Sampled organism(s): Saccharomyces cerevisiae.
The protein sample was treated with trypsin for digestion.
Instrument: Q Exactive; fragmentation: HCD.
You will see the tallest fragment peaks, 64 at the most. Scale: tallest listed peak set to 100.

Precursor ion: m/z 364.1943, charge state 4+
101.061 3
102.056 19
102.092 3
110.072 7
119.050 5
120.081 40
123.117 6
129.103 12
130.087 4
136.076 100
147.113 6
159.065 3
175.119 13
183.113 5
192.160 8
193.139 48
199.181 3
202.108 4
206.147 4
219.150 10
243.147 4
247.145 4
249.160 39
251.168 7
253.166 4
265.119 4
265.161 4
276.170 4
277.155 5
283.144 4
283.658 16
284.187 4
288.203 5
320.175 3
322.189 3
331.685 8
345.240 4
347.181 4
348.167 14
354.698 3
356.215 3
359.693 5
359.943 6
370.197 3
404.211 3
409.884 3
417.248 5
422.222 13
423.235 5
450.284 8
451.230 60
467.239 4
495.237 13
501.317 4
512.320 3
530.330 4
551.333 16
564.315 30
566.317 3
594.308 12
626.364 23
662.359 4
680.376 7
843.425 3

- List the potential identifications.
  #1 QVHFVYETFRK: high, 99%

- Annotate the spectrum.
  {"imm Y": 136.076, "imm F": 120.081, "imm E": 102.056, "y4": 551.333, "b3-NH3": 348.167, "b4-NH3": 495.237, "y6(2+)": 422.222, "y1-H2O": 129.103, "b5-NH3": 594.308, "y3": 450.284, "y5-H2O(2+)": 331.685, "y5": 680.376, "imm H": 110.072, "y1": 147.113, "precursor-NH3(4+)": 359.943, "precursor-H2O(4+)": 359.693, "b3-H2O": 347.181, "y5-H2O": 662.359, "y4(2+)": 276.170, "y1-NH3": 130.087}